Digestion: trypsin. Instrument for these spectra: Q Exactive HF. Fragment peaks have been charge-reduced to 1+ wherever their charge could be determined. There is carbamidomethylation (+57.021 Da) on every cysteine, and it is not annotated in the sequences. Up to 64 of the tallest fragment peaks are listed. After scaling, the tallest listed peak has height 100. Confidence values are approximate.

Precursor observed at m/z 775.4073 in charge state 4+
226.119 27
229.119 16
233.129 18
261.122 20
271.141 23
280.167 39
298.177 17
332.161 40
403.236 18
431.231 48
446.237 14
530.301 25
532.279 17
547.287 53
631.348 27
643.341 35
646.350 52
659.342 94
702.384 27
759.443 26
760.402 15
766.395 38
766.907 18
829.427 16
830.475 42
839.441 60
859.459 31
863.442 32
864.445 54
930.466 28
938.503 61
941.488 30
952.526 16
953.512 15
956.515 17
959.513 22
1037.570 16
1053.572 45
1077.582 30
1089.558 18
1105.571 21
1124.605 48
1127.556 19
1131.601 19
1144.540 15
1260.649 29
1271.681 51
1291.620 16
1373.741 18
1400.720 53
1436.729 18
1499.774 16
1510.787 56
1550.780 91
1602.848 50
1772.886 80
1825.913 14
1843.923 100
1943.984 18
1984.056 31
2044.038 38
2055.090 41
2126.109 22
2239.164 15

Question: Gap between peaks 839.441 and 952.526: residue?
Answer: Spacing 113.085 -> leucine or isoleucine (L/I), residue mass 113.084.

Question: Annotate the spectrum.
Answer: [(702.384, "y6"), (839.441, "y7"), (952.526, "y8"), (1053.572, "y9"), (1124.605, "y10"), (1271.681, "y11"), (1400.720, "y12"), (1772.886, "y16"), (1843.923, "y17"), (2044.038, "y19"), (298.177, "b3"), (532.279, "b5"), (631.348, "b6"), (859.459, "b8"), (956.515, "b9"), (1825.913, "y17-H2O"), (280.167, "b3-H2O"), (938.503, "b9-H2O"), (1037.570, "b10-H2O"), (332.161, "internal-PYA"), (431.231, "internal-PYAV"), (530.301, "internal-PYAVV"), (659.342, "internal-PYAVVE")]

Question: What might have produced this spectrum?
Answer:
  VTPYAVVEPVTVAGSEVEFATLHNQDVVK (confidence 99%)

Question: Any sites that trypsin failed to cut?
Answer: No.

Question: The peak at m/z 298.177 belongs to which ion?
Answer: At m/z 298.177: b3, corresponding to the first 3 residues (VTP), charge 1+.

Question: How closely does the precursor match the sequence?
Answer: That is an error of +0.9 ppm, since the calculated m/z is 775.4066.